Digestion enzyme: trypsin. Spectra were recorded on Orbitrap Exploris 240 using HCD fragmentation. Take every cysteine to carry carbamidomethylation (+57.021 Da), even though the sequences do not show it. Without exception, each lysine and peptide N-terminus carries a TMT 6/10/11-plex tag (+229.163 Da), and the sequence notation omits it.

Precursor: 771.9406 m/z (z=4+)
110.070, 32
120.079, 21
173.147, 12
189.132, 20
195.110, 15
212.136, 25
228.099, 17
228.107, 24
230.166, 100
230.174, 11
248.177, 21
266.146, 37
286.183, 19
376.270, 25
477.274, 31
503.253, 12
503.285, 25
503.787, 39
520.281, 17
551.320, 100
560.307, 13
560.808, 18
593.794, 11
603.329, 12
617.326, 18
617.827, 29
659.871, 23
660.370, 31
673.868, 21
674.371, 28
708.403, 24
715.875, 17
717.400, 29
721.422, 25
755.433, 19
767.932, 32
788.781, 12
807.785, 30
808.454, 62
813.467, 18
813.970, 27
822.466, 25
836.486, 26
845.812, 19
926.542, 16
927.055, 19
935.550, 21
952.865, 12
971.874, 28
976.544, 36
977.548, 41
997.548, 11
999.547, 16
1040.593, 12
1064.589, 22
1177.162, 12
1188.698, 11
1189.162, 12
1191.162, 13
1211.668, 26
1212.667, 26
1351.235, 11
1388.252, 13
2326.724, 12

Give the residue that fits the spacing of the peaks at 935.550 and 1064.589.
The interval measures 129.039 and matches glutamate (E), residue mass 129.043.

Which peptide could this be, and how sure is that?
AMTKDNNLLGKFELTGIPPAPR(+14.02)
Estimated probability: 90%
Other contenders: none

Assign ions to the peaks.
189.13 y(1), 286.18 y(2), 551.32 y(5), 721.42 y(7), 822.47 y(8), 935.55 y(9), 1064.59 y(10), 1211.67 y(11), 813.47 y(13)++, 1040.59 y(17)++, 503.29 b(5)++, 560.31 b(6)++, 617.33 b(7)++, 673.87 b(8)++, 717.40 b(13)+++, 788.78 b(15)+++, 807.79 b(16)+++, 266.15 int. PPA, 120.08 immonium F, 230.17 whole tag, 674.37 b(8)++ isotope, 813.97 y(13)++ isotope, 1212.67 y(11) isotope

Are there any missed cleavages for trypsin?
After K4 and K11; 2 in total.

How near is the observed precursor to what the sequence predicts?
-14.3 ppm, based on a calculated m/z of 771.9516.